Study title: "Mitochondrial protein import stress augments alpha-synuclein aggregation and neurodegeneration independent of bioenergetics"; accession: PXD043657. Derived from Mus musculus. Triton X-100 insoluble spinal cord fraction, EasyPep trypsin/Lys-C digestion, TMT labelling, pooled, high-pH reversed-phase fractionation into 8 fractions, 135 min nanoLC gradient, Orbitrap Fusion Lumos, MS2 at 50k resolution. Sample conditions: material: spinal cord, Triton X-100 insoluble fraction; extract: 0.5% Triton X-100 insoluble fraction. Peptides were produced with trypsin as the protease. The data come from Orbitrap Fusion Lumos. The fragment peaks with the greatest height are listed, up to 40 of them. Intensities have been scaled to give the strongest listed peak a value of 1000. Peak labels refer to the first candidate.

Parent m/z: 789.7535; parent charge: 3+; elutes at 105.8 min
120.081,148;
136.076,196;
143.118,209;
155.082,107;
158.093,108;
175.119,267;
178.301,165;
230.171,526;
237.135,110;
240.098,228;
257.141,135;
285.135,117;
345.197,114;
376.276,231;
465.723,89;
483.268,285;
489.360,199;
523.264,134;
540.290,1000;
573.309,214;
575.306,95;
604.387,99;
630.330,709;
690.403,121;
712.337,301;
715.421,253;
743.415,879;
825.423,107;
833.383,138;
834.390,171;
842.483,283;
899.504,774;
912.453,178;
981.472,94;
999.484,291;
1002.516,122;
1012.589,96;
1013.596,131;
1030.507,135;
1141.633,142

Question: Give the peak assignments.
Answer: y_1 = 175.119 | y_5 = 483.268 | y_6 = 540.290 | y_8 = 712.337 | y_9 = 825.423 | y_10 = 912.453 | y_11 = 999.484 | b_1 = 345.197 | b_3 = 573.309 | b_4 = 630.330 | b_5 = 743.415 | b_6 = 842.483 | b_7 = 899.504 | b_8 = 1012.589 | b_9 = 1141.633 | y_1-NH3 = 158.093 | y_6-NH3 = 523.264 | y_11-H2O = 981.472 | a_5 = 715.421 | internal-GP = 155.082 | tag ion = 230.171

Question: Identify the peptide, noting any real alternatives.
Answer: [+229.1629]-DVEGIVGLEQVSSLGDGPPGGR
Confidence: 99%

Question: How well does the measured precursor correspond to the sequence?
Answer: Calculated m/z 789.7500 implies an error of +4.5 ppm.

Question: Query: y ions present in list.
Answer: y1, y5, y6, y8, y9, y10 and y11.

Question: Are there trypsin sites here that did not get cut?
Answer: None were missed.